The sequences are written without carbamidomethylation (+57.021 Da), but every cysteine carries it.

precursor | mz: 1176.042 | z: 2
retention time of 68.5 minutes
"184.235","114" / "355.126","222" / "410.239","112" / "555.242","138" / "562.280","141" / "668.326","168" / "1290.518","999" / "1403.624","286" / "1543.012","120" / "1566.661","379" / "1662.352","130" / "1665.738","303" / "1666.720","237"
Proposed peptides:
1) EGADVTIVYLPEEEEDAQDTK (probable)
PTMs: none | Molecular formula: C100H155N23O42 | Monoisotopic mass: 2350.0700 Da | Intensity explained: 79% | Backbone bonds with an ion: 5 of 20 | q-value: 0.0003 | Source protein: Oxidoreductase (ASPBRDRAFT_176417, A0A1L9UMG6) | Taxon: Aspergillus brasiliensis | Neutral mass: 2350.069 Da | Residues the ladder does not order: E1-I7, P11-D16, A17-K21
Annotation:
  355.126 b4-18
  555.242 b6-18
  562.280 y5
  668.326 b7-18
  1290.518 y11
  1403.624 y12
  1566.661 y13
  1665.738 y14

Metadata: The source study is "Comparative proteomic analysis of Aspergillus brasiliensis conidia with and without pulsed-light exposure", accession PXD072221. The sample comes from Aspergillus brasiliensis CBS 101740. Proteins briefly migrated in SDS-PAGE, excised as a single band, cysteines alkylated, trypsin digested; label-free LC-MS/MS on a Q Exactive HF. The sample: strain: CBS 101740; material: conidia; treatment: untreated control; dose: 0 J/cm2. Enzymatic digestion was performed using trypsin. The instrument in this experiment was Q Exactive HF.